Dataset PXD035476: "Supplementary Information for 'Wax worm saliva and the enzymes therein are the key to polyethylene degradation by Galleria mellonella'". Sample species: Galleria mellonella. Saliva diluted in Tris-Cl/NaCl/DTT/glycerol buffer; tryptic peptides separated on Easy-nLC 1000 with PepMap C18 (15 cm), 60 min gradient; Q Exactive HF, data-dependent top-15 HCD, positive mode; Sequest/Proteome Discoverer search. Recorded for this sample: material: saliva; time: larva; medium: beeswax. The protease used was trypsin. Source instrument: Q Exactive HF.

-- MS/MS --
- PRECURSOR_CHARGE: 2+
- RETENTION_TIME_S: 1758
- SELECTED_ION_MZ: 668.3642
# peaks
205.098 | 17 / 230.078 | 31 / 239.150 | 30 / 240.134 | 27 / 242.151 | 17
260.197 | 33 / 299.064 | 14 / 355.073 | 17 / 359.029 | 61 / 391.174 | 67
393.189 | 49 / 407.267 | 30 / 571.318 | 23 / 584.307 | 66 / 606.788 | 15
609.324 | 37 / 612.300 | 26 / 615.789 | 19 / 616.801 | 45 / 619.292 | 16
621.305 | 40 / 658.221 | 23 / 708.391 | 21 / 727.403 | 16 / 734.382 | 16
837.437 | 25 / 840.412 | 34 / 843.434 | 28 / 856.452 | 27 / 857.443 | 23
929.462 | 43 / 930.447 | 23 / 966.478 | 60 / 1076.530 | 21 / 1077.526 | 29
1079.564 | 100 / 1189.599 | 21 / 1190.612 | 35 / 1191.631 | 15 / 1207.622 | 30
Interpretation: KQLEEVSDFIK (confidence 0.99)
Modifications: none; Elemental formula: C60H98N14O20; Calculated mass: 1334.7082 Da; Precursor mass error: +4.2 ppm; Explained intensity: 40%; Bond coverage: 9 of 10; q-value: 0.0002; Residues whose order the peaks leave open: S7-D8
Peak identities: 239.150: b2-H2O, 240.134: b2-NH3, 242.151: int. QL, 260.197: y2, 407.267: y3, 609.324: y5, 708.391: y6, 727.403: b6, 837.437: y7, 929.462: b8, 966.478: y8, 1076.530: b9, 1079.564: y9, 1189.599: b10, 1207.622: y10